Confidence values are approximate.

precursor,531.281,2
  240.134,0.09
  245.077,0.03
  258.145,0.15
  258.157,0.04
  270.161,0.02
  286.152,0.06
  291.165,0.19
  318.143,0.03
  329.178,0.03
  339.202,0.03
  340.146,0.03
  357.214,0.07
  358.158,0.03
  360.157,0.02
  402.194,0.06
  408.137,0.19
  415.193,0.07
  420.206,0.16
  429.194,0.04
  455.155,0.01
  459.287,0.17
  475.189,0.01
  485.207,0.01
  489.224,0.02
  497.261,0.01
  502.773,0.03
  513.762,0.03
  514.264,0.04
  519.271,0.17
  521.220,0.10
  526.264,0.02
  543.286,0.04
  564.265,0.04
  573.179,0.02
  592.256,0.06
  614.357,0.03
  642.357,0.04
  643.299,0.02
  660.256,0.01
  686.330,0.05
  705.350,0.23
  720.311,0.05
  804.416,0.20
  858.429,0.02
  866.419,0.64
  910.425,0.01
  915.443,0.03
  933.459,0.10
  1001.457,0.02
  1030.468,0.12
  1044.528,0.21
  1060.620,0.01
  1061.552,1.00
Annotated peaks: y3 +SGK 291.17 | y4 +E 420.21 | y5 +V 519.27 | y6 +W 705.35 | y7 +V 804.42 | y8 +E 933.46 | b2 +KE 258.15 | b3 +V 357.21 | b4 +W 543.29 | b5 +V 642.36 | b7 +ES 858.43 | b8 +G 915.44 | y4-H2O 402.19 | b2-H2O 240.13 | b3-H2O 339.20 | b4-NH3 526.26 | a5 614.36 | precursor 1061.55 | internal-EVW 415.19 | internal-EVWV 514.26
Possible sequences:
* KEVWVESGK | confident
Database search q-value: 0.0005 | Protein match: Laccase BP76 (A0A0S3AND7) | Position in protein: 273-281 | Observed mass: 1060.547 Da | Cleavage: one end was not made by the enzyme | Stretches of unproven order: none

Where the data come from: The sample under study is from Neocapritermes taracua. The sample: material: purified blue laccase BP76 protein; extract: LysC and trypsin digest. Proteins were subjected to digestion with trypsin. The instrument was timsTOF SCP.